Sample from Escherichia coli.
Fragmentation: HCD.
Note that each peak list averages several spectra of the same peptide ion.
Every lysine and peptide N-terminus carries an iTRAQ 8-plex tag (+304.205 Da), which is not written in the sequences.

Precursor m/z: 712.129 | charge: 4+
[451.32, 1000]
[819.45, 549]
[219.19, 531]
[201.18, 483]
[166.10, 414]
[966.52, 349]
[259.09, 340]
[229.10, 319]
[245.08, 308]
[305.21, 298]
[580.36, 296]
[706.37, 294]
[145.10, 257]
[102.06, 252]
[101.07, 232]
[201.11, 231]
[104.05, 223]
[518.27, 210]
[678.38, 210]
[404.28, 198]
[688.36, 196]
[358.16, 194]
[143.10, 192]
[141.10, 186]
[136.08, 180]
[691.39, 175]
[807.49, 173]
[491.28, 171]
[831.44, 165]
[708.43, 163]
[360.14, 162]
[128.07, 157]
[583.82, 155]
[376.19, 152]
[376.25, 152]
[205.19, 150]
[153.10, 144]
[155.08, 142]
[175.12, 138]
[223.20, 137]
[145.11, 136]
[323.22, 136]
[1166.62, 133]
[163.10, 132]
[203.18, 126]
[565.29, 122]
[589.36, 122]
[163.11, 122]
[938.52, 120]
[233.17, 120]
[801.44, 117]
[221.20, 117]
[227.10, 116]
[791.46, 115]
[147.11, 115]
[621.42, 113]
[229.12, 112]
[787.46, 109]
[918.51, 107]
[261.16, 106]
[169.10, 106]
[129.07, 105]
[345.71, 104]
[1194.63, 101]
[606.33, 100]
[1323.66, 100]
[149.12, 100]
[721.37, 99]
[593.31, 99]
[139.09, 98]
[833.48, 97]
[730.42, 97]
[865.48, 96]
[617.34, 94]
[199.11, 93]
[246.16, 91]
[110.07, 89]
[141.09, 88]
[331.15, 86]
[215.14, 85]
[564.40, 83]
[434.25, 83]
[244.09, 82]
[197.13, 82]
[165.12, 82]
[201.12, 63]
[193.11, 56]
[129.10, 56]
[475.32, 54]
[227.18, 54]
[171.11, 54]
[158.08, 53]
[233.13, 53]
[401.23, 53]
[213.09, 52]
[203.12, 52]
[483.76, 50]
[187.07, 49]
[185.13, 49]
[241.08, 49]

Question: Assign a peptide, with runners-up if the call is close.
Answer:
1. ADGGTLFLDELATAPMMVQEK, confident

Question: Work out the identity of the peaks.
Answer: 101.07 [immonium Q] | 102.06 [immonium E] | 104.05 [immonium M] | 305.21 [whole tag] | 345.71 [y3-H2O++] | 358.16 [internal-LDE] | 360.14 [internal-PMM] | 376.19 [internal-FLD] | 376.25 [b1+] | 451.32 [y1+] | 491.28 [b2+] | 580.36 [y2+] | 583.82 [y7++] | 678.38 [a5+] | 688.36 [b5-H2O+] | 691.39 [y3-NH3+] | 706.37 [b5+] | 708.43 [y3+] | 791.46 [a6+] | 801.44 [b6-H2O+] | 807.49 [y4+] | 819.45 [b6+] | 938.52 [y5+] | 966.52 [b7+] | 1166.62 [y7+] | 1194.63 [b9+] | 1323.66 [b10+]

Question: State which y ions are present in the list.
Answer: y1, y2, y3, y4, y5 and y7.

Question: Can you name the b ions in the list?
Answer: b1, b2, b5, b6, b7, b9 and b10.